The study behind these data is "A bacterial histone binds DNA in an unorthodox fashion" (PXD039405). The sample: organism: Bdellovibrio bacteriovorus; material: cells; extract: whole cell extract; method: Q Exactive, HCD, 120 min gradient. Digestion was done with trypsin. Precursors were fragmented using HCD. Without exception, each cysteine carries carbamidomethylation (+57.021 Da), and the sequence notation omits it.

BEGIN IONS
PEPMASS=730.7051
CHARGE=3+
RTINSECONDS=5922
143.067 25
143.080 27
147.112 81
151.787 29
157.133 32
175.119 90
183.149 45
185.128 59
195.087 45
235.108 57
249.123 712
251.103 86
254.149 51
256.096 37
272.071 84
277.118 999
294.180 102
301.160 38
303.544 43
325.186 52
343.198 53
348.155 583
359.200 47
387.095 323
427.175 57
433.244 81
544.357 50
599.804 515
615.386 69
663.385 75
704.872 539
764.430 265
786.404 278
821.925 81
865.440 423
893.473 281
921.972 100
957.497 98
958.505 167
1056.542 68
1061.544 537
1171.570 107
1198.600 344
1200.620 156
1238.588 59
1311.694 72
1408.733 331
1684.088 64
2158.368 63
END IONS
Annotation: y1 (175.119); y5 (544.357); y10 (1061.544); y11 (1198.600); y11^2 (599.804); y12 (1311.694); y13 (1408.733); y13^2 (704.872); y14^2 (786.404); y15^2 (821.925); y16^2 (865.440); y17^2 (921.972); y18^2 (957.497); b2 (277.118); b3 (348.155); a2 (249.123); AA internal (143.080); AI-CO internal (157.133); AI internal (185.128); HG internal (195.087); AY internal (235.108); AISA internal (343.198)
ID: FEAISAYPIHGMEEAAGIKR, probability 0.99
Modified residues: none; Precursor mass error: -0.2 ppm; Explained intensity: 70%; Cleavages seen: 11 of 19; From protein: Iron ABC transporter (B9G79_10825, A0A1Z3N973); Location: 34-53; Neutral mass: 2189.093 Da; Residues whose order the peaks leave open: F1-E2, G11-A15, A16-K19
Probably mixed in: ECDYETANALFK, 2+, precursor 730.82. Ions: y1 (147.112); y2 (294.180); y6 (663.385); y7 (764.430); y8 (893.473); y9 (1056.542); y10 (1171.570)